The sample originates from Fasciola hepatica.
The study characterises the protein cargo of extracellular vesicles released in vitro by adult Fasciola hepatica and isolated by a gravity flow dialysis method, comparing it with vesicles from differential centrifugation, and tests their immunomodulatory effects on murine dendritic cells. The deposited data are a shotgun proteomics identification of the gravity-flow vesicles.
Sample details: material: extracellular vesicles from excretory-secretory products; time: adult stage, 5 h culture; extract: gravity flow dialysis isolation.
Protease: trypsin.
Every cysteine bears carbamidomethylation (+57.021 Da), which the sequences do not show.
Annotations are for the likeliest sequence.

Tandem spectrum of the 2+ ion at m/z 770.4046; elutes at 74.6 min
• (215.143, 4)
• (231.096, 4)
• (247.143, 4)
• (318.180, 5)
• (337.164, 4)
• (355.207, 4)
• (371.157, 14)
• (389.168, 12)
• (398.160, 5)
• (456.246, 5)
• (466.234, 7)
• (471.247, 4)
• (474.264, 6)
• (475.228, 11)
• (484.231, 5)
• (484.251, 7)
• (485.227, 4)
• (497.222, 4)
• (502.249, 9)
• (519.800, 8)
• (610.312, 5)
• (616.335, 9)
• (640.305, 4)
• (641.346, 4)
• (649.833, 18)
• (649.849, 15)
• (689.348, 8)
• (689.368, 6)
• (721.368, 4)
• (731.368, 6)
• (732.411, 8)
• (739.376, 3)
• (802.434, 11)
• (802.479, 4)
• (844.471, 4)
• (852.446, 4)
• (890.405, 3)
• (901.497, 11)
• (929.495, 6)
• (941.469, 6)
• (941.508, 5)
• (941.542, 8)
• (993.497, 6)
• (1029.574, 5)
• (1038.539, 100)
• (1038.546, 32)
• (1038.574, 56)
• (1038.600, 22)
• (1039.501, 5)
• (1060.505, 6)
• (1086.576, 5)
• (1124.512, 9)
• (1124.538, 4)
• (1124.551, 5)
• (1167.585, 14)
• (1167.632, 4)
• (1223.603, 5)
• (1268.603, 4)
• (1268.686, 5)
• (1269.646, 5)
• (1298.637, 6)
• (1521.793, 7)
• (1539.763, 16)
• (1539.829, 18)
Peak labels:
- 1038.546: y9
- 1167.585: y10
- 502.249: b5
- 616.335: y5
- 731.368: y6
- 484.231: b5-H2O
- 1124.551: b11
- 941.508: y8
- 471.247: y8++
Leading candidate: ISATEPPIDEALQR - 90%
Mods: none | Theoretical neutral mass: 1538.7940 Da | Backbone bonds with an ion: 6 of 13 | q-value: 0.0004 | Protein's organism: Fasciola hepatica | Neutral mass: 1538.795 Da | Residues whose order the peaks leave open: I1-T4, P7-I8, E10-A11, L12-R14